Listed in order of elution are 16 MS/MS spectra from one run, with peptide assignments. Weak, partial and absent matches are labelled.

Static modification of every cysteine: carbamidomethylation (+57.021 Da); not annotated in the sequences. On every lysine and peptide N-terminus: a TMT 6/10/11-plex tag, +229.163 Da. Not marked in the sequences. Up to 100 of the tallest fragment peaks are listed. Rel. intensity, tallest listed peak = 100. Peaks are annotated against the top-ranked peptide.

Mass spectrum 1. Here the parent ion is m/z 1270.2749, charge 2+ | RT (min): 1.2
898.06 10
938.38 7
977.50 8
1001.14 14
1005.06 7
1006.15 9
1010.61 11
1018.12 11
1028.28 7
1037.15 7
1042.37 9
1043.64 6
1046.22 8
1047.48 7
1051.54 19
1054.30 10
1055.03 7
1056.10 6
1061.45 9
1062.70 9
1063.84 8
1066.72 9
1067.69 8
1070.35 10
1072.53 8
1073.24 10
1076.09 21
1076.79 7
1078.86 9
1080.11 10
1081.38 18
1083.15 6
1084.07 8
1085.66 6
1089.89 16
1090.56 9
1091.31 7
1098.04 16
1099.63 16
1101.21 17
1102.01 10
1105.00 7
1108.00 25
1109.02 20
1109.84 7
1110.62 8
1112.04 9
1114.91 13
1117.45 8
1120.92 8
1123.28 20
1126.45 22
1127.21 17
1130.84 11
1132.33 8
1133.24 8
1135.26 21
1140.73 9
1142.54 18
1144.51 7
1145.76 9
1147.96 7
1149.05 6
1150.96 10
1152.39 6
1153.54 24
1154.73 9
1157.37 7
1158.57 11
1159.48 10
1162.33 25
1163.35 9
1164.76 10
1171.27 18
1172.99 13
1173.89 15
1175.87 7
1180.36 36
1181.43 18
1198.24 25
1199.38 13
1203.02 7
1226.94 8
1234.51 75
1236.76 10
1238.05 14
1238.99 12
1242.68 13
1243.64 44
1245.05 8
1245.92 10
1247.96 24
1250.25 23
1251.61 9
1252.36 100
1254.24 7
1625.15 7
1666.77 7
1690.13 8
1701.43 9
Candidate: no reliable match

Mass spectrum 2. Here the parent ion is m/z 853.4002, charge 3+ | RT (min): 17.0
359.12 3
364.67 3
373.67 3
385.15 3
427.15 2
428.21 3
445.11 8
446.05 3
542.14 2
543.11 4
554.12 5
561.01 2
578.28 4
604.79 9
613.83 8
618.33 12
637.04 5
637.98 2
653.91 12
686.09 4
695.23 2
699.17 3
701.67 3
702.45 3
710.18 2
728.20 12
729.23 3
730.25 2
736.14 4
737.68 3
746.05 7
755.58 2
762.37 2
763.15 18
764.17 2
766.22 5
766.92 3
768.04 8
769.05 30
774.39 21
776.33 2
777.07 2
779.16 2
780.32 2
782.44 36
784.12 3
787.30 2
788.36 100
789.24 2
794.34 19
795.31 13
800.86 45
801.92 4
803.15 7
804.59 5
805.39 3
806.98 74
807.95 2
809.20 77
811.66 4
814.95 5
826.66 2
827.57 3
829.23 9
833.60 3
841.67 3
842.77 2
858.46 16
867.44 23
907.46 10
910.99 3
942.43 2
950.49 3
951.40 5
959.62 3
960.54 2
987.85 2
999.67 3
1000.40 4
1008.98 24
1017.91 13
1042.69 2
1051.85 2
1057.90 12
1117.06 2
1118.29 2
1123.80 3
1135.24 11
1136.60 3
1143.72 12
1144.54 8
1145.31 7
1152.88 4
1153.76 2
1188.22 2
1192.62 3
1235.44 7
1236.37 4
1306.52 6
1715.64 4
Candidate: unidentified

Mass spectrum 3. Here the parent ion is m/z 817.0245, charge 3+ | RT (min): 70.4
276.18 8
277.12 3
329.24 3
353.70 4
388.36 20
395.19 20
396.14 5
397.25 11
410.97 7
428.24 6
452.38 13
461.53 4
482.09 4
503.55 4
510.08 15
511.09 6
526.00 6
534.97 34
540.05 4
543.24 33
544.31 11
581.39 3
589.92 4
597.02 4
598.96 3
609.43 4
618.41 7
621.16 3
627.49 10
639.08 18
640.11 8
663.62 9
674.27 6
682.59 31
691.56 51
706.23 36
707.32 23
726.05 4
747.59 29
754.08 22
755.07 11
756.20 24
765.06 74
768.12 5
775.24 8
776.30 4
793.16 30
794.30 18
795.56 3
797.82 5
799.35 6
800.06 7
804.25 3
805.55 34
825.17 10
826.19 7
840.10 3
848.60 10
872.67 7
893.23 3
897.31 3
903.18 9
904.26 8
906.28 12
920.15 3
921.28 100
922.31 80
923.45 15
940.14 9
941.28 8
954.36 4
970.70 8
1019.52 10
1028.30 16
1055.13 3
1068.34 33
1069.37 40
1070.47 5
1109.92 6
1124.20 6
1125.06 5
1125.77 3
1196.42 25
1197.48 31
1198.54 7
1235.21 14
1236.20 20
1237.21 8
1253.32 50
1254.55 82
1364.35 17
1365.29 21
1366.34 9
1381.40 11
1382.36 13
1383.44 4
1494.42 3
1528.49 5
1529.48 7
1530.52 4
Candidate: not identified

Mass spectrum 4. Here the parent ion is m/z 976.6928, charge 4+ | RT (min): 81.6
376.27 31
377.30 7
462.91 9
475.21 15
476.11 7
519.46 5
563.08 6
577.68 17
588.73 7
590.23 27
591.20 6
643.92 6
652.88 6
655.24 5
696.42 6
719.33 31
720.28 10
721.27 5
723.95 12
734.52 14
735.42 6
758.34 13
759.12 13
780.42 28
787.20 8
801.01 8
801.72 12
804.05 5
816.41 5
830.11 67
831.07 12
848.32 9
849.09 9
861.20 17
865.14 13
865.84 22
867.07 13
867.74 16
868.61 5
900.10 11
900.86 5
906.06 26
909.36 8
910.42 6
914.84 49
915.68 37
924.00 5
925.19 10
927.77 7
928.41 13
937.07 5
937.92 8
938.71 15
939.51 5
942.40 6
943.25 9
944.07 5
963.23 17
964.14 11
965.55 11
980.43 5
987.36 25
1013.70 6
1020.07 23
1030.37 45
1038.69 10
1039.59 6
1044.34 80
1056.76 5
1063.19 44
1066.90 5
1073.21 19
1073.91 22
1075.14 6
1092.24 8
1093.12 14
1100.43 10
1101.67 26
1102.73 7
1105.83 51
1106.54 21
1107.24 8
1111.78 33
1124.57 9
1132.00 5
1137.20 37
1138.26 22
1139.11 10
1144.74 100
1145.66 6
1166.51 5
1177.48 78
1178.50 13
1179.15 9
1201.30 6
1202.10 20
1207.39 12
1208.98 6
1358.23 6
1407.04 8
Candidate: unknown

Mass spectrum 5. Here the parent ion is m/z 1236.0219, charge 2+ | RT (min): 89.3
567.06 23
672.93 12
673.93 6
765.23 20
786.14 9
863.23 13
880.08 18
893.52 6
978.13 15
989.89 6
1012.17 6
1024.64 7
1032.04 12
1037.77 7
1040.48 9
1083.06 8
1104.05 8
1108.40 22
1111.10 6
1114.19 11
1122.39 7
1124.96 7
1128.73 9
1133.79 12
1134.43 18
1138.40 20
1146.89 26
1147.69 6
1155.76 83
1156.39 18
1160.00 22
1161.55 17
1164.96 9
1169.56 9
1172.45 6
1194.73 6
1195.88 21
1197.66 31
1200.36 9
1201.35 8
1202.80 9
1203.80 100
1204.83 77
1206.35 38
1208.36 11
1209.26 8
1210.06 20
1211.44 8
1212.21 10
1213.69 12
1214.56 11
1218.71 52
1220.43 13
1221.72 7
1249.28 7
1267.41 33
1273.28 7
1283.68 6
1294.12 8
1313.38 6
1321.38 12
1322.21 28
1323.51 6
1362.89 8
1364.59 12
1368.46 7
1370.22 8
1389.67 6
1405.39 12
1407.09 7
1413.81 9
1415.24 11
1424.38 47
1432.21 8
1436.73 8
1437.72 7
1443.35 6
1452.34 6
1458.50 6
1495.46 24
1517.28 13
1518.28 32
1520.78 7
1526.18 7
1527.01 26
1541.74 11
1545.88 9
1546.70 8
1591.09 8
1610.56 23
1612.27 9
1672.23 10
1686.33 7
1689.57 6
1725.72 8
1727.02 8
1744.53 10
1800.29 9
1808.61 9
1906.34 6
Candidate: none found

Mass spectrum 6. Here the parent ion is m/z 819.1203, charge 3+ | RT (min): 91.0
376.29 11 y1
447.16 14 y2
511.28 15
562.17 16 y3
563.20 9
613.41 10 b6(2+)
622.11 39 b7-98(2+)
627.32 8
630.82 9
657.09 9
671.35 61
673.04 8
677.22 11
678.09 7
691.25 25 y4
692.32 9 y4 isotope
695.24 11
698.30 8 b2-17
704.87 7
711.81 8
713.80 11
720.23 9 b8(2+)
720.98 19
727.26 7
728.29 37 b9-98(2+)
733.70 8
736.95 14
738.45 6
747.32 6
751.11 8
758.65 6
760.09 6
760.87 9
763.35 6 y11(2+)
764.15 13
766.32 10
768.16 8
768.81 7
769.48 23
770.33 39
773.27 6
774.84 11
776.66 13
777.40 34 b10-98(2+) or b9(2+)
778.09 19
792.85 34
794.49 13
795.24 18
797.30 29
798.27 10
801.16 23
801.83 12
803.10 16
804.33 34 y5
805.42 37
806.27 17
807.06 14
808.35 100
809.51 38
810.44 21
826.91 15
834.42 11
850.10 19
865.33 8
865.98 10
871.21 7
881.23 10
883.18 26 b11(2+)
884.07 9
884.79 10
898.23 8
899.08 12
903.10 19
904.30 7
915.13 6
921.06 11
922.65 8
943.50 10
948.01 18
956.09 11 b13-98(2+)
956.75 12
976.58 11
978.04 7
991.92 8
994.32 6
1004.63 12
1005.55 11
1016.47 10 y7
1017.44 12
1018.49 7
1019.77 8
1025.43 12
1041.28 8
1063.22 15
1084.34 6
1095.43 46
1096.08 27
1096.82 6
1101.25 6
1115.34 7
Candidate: KQSQS(+79.97)QDVLVLEDAK
Certainty: 70%
Also possible: KQS(+79.97)QSQDVLVLEDAK 20%
The peaks do not settle the modification site.

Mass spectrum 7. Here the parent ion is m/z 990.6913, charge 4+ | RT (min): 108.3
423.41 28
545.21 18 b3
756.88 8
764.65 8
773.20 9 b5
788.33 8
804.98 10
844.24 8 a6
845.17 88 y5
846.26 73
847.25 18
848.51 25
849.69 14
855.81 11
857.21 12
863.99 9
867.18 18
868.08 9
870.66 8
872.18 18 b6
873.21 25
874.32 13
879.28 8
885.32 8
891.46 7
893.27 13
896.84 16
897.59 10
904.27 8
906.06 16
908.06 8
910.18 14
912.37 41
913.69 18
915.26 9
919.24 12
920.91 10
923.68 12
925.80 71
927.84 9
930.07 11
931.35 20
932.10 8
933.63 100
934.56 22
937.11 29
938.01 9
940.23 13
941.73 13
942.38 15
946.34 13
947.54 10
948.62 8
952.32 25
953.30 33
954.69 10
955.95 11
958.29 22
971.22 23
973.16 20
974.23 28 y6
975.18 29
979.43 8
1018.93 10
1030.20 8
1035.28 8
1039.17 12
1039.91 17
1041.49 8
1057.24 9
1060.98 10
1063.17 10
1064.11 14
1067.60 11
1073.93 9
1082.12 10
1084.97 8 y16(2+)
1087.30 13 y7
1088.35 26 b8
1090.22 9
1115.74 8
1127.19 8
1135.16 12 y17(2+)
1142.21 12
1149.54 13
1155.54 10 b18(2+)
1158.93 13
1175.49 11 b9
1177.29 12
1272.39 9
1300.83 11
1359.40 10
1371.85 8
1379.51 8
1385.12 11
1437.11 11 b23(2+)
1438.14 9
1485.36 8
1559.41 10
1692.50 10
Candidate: DTVNNVDTSSS(+79.97)DFTM(+15.99)LQEM(+15.99)EEASLEPENEK
Certainty: 35%
Also possible: DTVNNVDTSS(+79.97)SDFTM(+15.99)LQEM(+15.99)EEASLEPENEK 35%; DTVNNVDTS(+79.97)SSDFTM(+15.99)LQEM(+15.99)EEASLEPENEK 10%; none of these 20%
The peaks do not settle the modification site.

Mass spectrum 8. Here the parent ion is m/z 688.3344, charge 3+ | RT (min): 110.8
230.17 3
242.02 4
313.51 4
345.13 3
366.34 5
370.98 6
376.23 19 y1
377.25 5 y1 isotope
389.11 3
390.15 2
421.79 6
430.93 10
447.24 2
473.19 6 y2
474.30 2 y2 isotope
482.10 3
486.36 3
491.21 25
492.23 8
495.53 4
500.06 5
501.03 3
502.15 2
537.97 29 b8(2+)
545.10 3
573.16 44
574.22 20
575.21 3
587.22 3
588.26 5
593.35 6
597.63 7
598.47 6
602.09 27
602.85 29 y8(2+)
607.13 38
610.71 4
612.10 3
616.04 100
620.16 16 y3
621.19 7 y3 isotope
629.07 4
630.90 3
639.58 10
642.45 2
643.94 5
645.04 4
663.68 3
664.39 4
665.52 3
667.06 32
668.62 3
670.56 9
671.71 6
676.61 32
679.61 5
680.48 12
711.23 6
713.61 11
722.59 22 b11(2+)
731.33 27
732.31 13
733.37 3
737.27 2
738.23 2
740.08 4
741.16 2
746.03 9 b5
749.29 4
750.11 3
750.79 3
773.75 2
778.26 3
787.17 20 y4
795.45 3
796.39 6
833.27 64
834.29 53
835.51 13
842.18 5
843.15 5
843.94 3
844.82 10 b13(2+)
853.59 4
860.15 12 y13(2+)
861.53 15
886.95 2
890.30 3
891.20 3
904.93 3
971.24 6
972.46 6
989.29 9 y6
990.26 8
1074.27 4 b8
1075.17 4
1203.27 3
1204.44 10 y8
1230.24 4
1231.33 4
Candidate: NNACGITNMAS(+79.97)FPK
Certainty: 45%
Also possible: none of these 55%

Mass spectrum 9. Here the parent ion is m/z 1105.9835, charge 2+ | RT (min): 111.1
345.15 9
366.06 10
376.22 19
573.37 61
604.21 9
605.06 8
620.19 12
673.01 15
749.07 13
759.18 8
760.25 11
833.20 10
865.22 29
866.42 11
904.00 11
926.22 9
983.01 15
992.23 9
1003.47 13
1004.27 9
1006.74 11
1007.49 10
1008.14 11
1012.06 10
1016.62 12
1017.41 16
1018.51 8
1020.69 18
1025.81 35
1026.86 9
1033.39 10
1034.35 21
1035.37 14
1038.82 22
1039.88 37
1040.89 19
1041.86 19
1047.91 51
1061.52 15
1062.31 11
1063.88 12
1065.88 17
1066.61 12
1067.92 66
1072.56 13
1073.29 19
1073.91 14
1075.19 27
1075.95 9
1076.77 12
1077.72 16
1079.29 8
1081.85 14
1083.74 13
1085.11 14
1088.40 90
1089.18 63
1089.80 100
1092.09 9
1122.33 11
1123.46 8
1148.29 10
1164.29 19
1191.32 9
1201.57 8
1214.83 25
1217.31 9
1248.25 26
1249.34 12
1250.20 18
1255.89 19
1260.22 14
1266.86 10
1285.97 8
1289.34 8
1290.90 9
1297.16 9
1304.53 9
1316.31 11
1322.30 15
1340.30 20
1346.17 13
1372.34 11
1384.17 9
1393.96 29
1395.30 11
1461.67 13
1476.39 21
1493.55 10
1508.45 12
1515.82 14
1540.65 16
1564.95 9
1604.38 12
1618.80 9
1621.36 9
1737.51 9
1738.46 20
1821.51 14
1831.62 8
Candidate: unknown

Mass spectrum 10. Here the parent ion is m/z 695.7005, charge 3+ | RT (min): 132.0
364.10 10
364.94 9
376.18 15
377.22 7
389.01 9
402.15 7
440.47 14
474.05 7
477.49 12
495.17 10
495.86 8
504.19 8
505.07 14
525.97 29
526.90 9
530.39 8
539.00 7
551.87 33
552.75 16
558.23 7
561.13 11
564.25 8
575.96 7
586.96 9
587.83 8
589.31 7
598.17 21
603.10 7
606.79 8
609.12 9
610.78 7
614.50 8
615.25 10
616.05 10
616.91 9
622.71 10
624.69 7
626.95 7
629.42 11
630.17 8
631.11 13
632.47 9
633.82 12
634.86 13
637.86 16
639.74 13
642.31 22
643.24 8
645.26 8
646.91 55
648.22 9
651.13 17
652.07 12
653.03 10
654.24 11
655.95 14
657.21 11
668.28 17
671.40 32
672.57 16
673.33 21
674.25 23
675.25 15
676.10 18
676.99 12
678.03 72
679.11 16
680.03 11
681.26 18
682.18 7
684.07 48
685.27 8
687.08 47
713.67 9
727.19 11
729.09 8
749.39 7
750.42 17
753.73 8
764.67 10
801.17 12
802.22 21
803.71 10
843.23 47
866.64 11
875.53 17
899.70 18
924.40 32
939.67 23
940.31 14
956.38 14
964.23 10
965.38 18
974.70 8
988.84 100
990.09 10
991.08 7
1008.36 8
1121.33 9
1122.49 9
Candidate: unassigned

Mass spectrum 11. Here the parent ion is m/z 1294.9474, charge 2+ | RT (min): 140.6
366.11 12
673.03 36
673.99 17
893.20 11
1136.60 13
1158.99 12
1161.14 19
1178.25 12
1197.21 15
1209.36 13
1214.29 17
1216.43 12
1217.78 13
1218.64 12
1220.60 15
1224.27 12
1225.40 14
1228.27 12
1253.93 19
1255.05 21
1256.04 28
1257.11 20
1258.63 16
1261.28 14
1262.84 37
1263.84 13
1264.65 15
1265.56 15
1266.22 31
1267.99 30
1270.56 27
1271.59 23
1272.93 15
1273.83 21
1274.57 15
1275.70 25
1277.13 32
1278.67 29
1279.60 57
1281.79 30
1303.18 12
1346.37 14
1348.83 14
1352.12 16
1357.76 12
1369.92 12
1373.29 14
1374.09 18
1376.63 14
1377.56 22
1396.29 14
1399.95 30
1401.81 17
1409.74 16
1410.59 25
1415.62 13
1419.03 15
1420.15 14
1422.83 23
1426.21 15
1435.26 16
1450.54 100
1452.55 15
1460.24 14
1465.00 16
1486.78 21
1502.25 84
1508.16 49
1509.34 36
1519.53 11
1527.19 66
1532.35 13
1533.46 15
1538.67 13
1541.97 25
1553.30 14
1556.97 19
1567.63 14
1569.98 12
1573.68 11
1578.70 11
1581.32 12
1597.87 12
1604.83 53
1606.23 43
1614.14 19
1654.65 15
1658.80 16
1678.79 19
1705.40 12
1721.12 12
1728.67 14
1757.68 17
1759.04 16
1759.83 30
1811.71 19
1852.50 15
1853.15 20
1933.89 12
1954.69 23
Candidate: unidentified

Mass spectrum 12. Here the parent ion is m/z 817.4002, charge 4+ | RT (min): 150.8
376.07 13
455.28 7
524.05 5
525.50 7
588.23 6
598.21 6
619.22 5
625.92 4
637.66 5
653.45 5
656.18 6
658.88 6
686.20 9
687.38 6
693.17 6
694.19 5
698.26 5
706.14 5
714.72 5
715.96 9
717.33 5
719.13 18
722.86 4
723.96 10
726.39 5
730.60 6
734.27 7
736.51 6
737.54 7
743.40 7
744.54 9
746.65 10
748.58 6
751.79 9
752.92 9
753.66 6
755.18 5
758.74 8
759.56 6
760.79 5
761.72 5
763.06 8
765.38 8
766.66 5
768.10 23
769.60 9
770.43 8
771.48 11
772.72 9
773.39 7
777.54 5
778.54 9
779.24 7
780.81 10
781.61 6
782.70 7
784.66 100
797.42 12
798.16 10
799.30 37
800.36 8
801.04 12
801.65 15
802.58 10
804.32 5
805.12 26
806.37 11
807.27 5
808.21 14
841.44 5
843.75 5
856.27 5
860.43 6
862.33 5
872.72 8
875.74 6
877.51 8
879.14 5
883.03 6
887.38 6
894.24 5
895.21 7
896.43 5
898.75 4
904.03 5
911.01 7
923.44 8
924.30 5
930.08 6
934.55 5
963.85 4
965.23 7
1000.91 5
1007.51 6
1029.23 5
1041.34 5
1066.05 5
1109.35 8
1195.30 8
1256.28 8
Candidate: no peptide assigned

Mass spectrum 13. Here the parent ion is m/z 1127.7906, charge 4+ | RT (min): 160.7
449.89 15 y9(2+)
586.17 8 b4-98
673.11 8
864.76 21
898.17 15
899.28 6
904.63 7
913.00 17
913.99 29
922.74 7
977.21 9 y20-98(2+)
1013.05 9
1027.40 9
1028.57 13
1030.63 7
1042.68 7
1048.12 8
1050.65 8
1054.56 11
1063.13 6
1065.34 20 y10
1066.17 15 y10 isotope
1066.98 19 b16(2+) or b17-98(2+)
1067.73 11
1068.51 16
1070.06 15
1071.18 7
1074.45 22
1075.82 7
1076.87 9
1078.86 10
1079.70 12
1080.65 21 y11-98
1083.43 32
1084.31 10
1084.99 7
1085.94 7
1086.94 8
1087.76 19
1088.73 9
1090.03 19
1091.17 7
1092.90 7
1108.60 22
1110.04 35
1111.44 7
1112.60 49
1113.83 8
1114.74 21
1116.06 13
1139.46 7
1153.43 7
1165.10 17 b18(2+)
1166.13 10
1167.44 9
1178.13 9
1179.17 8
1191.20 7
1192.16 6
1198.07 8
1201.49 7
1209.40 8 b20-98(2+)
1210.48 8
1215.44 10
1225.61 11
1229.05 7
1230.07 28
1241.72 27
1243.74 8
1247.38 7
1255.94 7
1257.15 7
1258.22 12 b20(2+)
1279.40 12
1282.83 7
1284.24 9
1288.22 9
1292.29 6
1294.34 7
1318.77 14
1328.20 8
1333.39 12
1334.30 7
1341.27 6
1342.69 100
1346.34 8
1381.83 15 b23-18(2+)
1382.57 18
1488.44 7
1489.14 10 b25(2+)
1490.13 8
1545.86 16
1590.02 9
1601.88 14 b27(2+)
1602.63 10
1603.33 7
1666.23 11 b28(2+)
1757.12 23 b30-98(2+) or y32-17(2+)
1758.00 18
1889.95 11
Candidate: EASS(+79.97)PPTHIQLQEEM(+15.99)EPVEGPAPPVLIQLS(+79.97)PPNTDAGAR
Certainty: 75%
Also possible: EAS(+79.97)SPPTHIQLQEEM(+15.99)EPVEGPAPPVLIQLS(+79.97)PPNTDAGAR 15%; EASSPPT(+79.97)HIQLQEEM(+15.99)EPVEGPAPPVLIQLS(+79.97)PPNTDAGAR 5%
The peaks do not settle the modification site.

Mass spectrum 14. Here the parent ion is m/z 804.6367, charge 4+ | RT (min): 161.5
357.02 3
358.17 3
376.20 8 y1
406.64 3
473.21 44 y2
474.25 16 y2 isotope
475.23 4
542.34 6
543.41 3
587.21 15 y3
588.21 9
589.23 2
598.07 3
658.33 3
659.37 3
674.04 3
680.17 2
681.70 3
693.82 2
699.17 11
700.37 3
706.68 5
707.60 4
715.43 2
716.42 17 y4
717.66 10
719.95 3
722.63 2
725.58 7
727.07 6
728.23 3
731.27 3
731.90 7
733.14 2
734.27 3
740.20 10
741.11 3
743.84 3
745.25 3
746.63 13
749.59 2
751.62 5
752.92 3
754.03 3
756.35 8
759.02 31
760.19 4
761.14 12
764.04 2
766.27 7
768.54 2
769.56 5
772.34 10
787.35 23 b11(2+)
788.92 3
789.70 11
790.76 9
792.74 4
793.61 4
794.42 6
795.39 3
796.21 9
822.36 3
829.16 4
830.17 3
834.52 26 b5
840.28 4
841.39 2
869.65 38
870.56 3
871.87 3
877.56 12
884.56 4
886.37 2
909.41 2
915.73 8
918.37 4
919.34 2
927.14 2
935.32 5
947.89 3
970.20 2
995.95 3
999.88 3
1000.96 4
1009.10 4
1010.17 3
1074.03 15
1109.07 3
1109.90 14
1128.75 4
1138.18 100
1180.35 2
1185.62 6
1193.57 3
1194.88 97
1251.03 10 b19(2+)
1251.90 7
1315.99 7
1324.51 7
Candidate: SPWSM(+15.99)DENLMHIS(+79.97)YEAGILENPK
Certainty: 65%
Also possible: S(+79.97)PWSMDENLM(+15.99)HISYEAGILENPK 15%; S(+79.97)PWSM(+15.99)DENLMHISYEAGILENPK 10%; SPWSM(+15.99)DENLMHISY(+79.97)EAGILENPK 5%
The peaks do not settle the modification site.

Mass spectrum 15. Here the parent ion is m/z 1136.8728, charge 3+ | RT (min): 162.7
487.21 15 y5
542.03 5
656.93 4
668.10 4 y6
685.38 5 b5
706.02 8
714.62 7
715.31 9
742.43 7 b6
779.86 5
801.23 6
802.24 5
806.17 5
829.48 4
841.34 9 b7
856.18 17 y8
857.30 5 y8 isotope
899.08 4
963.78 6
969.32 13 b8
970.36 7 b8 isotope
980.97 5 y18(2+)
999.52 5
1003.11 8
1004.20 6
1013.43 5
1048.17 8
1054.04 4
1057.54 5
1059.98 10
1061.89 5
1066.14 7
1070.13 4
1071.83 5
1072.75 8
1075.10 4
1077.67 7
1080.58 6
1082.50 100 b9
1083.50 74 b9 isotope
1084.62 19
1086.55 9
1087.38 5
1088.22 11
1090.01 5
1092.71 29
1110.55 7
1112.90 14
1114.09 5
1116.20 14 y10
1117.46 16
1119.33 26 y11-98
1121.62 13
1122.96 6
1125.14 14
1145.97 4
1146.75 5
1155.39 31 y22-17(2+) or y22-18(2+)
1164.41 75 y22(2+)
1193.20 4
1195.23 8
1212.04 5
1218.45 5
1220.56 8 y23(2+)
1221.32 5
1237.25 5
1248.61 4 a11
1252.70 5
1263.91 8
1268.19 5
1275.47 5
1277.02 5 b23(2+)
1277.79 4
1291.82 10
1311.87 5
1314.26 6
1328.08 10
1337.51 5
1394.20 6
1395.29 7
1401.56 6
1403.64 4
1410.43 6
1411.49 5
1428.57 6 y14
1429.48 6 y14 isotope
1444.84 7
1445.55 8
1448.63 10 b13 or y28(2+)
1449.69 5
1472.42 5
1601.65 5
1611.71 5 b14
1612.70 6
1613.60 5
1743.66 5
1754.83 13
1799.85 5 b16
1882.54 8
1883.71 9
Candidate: VALGDGVQLPPGDYSTT(+79.97)PGGTLFSTT(+79.97)PGGTR
Certainty: 40%
Also possible: VALGDGVQLPPGDYSTTPGGT(+79.97)LFSTT(+79.97)PGGTR 10%; VALGDGVQLPPGDYS(+79.97)TTPGGTLFSTT(+79.97)PGGTR 10%; VALGDGVQLPPGDYSTT(+79.97)PGGTLFS(+79.97)TTPGGTR 10%; none of these 30%
The peaks do not settle the modification site.

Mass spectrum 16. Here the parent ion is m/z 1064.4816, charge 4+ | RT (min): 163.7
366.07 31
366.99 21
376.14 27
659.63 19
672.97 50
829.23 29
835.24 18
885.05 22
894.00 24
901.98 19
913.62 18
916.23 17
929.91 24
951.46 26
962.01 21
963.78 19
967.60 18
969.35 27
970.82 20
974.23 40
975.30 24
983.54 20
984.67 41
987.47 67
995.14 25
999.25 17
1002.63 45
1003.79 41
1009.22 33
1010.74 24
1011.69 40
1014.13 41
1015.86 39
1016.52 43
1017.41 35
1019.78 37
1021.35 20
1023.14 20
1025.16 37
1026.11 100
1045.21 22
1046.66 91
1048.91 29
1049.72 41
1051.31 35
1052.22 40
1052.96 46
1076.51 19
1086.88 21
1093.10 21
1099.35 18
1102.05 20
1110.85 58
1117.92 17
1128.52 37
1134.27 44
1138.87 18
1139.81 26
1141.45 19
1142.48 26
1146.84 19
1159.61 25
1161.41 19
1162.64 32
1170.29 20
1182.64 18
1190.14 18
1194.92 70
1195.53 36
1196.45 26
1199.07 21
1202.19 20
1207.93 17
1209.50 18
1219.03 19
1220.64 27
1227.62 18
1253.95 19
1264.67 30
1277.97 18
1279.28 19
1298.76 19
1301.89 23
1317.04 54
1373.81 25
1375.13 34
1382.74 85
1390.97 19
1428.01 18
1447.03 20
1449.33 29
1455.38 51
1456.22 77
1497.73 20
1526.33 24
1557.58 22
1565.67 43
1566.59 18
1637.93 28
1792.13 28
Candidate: no peptide assigned

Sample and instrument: The sample was sourced from Mus musculus. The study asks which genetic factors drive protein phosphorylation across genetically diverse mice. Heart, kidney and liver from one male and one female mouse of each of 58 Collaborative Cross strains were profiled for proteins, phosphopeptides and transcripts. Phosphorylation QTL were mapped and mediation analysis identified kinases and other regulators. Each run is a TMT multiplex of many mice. Sample details: strain: Collaborative Cross strains (mixed in multiplex); material: liver; treatment: fasted 6 hours; extract: Fe-NTA phosphopeptide enrichment; multiplexed samples: male and female mice of 58 Collaborative Cross strains plus pooled reference. Cleavage enzyme: trypsin. Ion dissociation was performed by CID. The fragment scans are low resolution (about ±0.5 m/z).